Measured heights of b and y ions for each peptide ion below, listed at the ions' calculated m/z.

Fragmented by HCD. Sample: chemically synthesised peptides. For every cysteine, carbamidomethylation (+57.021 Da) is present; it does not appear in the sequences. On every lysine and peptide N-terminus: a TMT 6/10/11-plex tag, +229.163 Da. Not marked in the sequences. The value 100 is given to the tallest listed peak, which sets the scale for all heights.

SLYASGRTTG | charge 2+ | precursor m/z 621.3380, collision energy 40
177.0870 : 33 y2
278.1347 : 8 y3
317.2022 : 100 b1
430.2863 : 78 b2
434.2358 : 5 y4
482.7743 : 40 b7^2+
491.2572 : 13 y5
533.2982 : 5 b8^2+
578.2892 : 19 y6
583.8220 : 4 b9^2+
593.3496 : 91 b3
649.3264 : 31 y7
664.3867 : 70 b4
751.4188 : 32 b5
808.4402 : 24 b6
812.3897 : 35 y8
925.4738 : 23 y9

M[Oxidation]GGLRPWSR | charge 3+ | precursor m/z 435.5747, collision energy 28
175.1190 : 6 y1
262.1510 : 1 y2
273.1452 : 7 y4^2+
380.7205 : 5 b5^2+
434.2271 : 1 b2
436.2485 : 100 y7^2+
448.2303 : 2 y3
464.7592 : 13 y8^2+
491.2485 : 4 b3
522.2866 : 2 b7^2+
545.2831 : 20 y4
565.8026 : 3 b8^2+
604.3326 : 1 b4

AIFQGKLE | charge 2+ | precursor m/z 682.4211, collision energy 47
301.2073 : 100 b1
414.2914 : 48 b2
552.3525 : 2 b6^2+
561.3598 : 18 b3
618.4024 : 5 y3
675.4238 : 12 y4
689.4184 : 12 b4
746.4398 : 5 b5
803.4824 : 6 y5
950.5508 : 4 y6
1063.6349 : 1 y7

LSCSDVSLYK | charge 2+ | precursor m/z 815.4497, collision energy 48
343.2543 : 53 b1
376.2757 : 49 y1
430.2863 : 27 b2
539.3391 : 27 y2
590.3170 : 12 b3
652.4232 : 6 y3
677.3490 : 8 b4
739.4551 : 9 y4
792.3759 : 100 b5
838.5236 : 5 y5
891.4443 : 17 b6
978.4764 : 9 b7

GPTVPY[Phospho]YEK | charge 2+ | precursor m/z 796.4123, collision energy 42
287.1917 : 72 b1
376.2757 : 71 y1
384.2444 : 10 b2
485.2921 : 100 b3
504.7357 : 9 y5^2+
505.3183 : 25 y2
584.3605 : 69 b4
668.3817 : 21 y3
681.4133 : 1 b5
911.4113 : 5 y4
924.4429 : 2 b6
1008.4641 : 39 y5
1107.5325 : 3 y6
1305.6329 : 1 y8

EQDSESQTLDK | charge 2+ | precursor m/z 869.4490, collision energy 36
359.2128 : 22 b1
376.2757 : 100 y1
487.2714 : 7 b2
491.3027 : 16 y2
602.2983 : 48 b3
604.3867 : 14 y3
689.3303 : 5 b4
705.4344 : 14 y4
818.3729 : 16 b5
833.4930 : 5 y5
905.4050 : 5 b6
920.5250 : 21 y6
1033.4635 : 8 b7
1049.5676 : 4 y7
1134.5112 : 7 b8
1136.5996 : 31 y8
1247.5953 : 5 b9
1251.6266 : 6 y9
1362.6222 : 49 b10
1379.6852 : 6 y10

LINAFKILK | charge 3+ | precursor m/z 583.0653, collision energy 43
343.2543 : 89 b1
376.2757 : 100 y1
456.3383 : 36 b2
480.3545 : 17 y4^2+
489.3598 : 49 y2
553.8887 : 17 y5^2+
570.3813 : 27 b3
573.3760 : 25 b6^2+
589.4073 : 39 y6^2+
602.4438 : 35 y3
629.9180 : 18 b7^2+
641.4184 : 18 b4
646.4288 : 41 y7^2+
686.4600 : 9 b8^2+
702.9708 : 27 y8^2+
788.4868 : 15 b5

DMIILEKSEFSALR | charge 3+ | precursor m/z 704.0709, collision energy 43
175.1190 : 100 y1
288.2030 : 8 y2
345.1971 : 84 b1
359.2401 : 6 y3
405.2112 : 2 y7^2+
446.2722 : 8 y4
476.2376 : 58 b2
583.8402 : 7 y8^2+
589.3217 : 56 b3
593.3406 : 18 y5
648.3615 : 3 y9^2+
651.3988 : 7 b7^2+
694.9148 : 5 b8^2+
702.4058 : 29 b4
704.9035 : 5 y10^2+
722.3832 : 4 y6
759.4361 : 15 b9^2+
761.4456 : 6 y11^2+
809.4152 : 10 y7
815.4898 : 11 b5
817.9875 : 3 y12^2+
832.9703 : 5 b10^2+
876.4863 : 6 b11^2+
883.5078 : 4 y13^2+
912.0049 : 2 b12^2+
944.5324 : 7 b6
968.5469 : 4 b13^2+
1166.6731 : 2 y8
1295.7157 : 2 y9
1408.7998 : 3 y10

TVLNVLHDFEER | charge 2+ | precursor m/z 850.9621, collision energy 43
175.1190 : 60 y1
304.1616 : 66 y2
331.2179 : 91 b1
416.6828 : 2 y6^2+
430.2863 : 60 b2
433.2041 : 7 y3
503.8160 : 4 b7^2+
543.3704 : 44 b3
561.3295 : 15 b8^2+
580.2725 : 97 y4
634.8636 : 4 b9^2+
657.4133 : 100 b4
695.2995 : 13 y5
756.4817 : 51 b5
832.3584 : 12 y6
869.5658 : 25 b6
945.4424 : 12 y7
1044.5109 : 7 y8
1121.6516 : 4 b8
1158.5538 : 8 y9
1271.6378 : 10 y10
1370.7063 : 6 y11

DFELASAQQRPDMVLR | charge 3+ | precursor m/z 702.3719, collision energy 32
175.1190 : 51 y1
288.2030 : 5 y2
345.1971 : 14 b1
365.6995 : 3 y6^2+
387.2714 : 2 y3
492.2656 : 5 b2
518.3119 : 54 y4
571.8086 : 2 y9^2+
607.3271 : 2 y10^2+
621.3082 : 19 b3
650.8431 : 4 y11^2+
686.3617 : 9 y12^2+
688.3620 : 28 b10^2+
730.3916 : 32 y6
734.3922 : 16 b4
742.9037 : 19 y13^2+
794.4019 : 100 b12^2+
805.4293 : 17 b5
807.4250 : 7 y14^2+
859.9221 : 24 b13^2+
880.9592 : 27 y15^2+
892.4614 : 11 b6
909.4563 : 44 b14^2+
963.4985 : 8 b7
965.9984 : 46 b15^2+
1091.5570 : 5 b8

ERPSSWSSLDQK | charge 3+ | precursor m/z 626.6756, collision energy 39
252.6708 : 2 y2^2+
258.1606 : 12 b2^2+
306.6870 : 1 b3^2+
310.1843 : 1 y3^2+
350.2030 : 6 b4^2+
359.2128 : 11 b1
376.2757 : 59 y1
393.7190 : 11 b5^2+
486.7587 : 10 b6^2+
504.3343 : 100 y2
530.2747 : 19 b7^2+
573.7907 : 33 b8^2+
619.3613 : 71 y3
630.3327 : 13 b9^2+
687.8462 : 74 b10^2+
732.4453 : 15 y4
751.8755 : 7 b11^2+
760.4069 : 4 y11^2+
786.4307 : 4 b5
819.4774 : 19 y5
906.5094 : 14 y6
972.5101 : 4 b6
1059.5421 : 3 b7
1092.5887 : 2 y7
1146.5741 : 7 b8
1259.6582 : 2 b9
1363.7056 : 2 y10
1374.6851 : 8 b10